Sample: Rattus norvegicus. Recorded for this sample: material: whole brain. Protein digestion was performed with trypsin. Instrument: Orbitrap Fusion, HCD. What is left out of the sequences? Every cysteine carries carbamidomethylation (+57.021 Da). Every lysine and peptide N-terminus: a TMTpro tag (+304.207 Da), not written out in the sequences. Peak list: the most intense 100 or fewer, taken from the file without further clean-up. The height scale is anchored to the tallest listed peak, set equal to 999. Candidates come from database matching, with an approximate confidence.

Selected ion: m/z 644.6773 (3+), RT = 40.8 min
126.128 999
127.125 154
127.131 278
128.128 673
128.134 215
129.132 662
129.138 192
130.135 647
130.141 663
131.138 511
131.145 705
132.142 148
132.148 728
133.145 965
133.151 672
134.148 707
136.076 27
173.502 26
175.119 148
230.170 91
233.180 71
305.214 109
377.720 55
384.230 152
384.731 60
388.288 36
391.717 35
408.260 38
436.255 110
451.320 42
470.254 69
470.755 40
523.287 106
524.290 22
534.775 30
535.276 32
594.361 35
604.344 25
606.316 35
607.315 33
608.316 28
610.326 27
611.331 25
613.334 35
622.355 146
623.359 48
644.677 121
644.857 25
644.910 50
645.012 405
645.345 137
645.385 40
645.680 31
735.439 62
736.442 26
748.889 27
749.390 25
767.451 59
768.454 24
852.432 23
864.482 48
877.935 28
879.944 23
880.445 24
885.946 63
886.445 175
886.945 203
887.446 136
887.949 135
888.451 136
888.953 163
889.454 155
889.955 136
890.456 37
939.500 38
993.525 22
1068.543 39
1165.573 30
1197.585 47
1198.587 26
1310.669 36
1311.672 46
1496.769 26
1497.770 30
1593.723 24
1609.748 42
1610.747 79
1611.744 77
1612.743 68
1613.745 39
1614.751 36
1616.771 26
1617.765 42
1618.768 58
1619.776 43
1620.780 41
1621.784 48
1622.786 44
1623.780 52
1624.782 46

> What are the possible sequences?
MSVIEEGDCKR - 99%

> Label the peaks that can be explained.
126.128 reporter | 127.125 reporter | 127.131 reporter | 128.128 reporter | 128.134 reporter | 129.132 reporter | 129.138 reporter | 130.135 reporter | 130.141 reporter | 131.138 reporter | 131.145 reporter | 132.142 reporter | 132.148 reporter | 133.145 reporter | 133.151 reporter | 134.148 reporter | 175.119 y1 | 305.214 whole tag | 384.230 y3^2 | 384.731 y3^2 isotope | 408.260 a1 | 436.255 b1 | 470.254 y5^2 | 470.755 y5^2 isotope | 523.287 b2 | 524.290 b2 isotope | 534.775 y6^2 | 535.276 y6^2 isotope | 594.361 a3 | 604.344 b3-H2O | 622.355 b3 | 623.359 b3 isotope | 644.677 prec^3 | 735.439 b4 | 736.442 b4 isotope | 748.889 y10^2 | 749.390 y10^2 isotope | 767.451 y3 | 768.454 y3 isotope | 864.482 b5 | 939.500 y5 | 993.525 b6 | 1068.543 y6 | 1165.573 b8 | 1197.585 y7 | 1198.587 y7 isotope | 1310.669 y8 | 1311.672 y8 isotope | 1496.769 y10 | 1497.770 y10 isotope

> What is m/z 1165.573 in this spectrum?
Peak at m/z 1165.573, assigned b8: the first 8 residues (MSVIEEGD), charge 1+.

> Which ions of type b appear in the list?
b1, b2, b3, b4, b5, b6 and b8.

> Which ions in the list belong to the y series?
y1, y3, y5, y6, y7, y8 and y10.